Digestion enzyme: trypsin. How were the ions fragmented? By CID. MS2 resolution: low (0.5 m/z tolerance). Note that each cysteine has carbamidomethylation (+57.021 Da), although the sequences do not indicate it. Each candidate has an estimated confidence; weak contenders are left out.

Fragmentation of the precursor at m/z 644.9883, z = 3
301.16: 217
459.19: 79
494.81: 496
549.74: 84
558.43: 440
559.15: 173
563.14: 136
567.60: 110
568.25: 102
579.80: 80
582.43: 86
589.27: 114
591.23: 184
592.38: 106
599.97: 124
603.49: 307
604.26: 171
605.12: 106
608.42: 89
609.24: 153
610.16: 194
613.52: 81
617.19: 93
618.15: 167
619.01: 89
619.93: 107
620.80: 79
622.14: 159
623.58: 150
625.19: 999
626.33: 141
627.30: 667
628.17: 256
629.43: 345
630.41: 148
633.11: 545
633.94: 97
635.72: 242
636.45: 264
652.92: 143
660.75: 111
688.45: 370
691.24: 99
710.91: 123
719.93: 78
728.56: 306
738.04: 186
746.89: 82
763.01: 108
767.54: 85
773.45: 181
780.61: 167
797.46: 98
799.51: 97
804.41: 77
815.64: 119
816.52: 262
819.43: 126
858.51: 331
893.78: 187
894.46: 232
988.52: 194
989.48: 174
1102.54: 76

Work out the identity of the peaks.
y4+ (459.19) | y5+ (558.43) | y6+ (629.43) | y7+ (728.56) | y8+ (799.51) | y15++ (780.61) | b7+ (618.15) | b13++ (603.49) | b14++ (652.92) | b15++ (688.45) | b16++ (738.04) | b18++ (858.51) | b7+ M+1 (619.01) | y6+ M+1 (630.41)

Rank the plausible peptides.
GSSAAEDEQSTAAVAVQLAK
Probability correct: 0.99
Runners-up: none

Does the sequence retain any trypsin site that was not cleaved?
No, none.

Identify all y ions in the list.
y4, y5, y6, y7, y8 and y15.